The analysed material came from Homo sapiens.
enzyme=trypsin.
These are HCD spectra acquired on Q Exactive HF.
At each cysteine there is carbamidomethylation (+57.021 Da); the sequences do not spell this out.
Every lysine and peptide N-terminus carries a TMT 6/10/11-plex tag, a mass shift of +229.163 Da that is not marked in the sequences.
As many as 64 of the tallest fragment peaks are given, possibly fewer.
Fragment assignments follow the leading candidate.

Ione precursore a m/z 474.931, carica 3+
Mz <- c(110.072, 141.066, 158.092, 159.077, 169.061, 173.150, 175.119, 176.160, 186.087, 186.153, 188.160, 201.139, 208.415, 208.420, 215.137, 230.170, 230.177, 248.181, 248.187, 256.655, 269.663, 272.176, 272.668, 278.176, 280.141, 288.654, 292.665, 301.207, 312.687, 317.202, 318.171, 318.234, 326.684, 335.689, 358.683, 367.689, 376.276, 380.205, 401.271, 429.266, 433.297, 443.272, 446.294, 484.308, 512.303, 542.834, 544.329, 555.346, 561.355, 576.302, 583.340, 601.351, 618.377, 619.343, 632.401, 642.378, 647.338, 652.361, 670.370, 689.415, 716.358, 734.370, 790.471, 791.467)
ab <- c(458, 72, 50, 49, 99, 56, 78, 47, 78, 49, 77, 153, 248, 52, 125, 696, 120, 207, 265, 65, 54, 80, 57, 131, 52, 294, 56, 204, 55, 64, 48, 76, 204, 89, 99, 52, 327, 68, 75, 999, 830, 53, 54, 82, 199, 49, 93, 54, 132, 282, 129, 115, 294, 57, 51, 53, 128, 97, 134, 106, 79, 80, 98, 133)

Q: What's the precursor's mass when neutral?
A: First m/z − 1.00728, then × 3: 1421.771 Da.

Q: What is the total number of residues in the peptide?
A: It contains 10 residues.

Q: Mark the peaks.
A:
mz,ion
230.170,tag ion
272.668,y3-NH3 2+
301.207,b1
376.276,y1
401.271,a2
429.266,b2
433.297,y2
512.303,b3-CH4SO
544.329,y3-NH3
561.355,y3
576.302,b3
583.340,b4-CH4SO
601.351,y4-NH3
618.377,y4
619.343,a4
647.338,b4
670.370,b5-CH4SO
689.415,y5
716.358,b5-H2O
734.370,b5

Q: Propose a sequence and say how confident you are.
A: AQM(+15.99)ASAGQGK (high)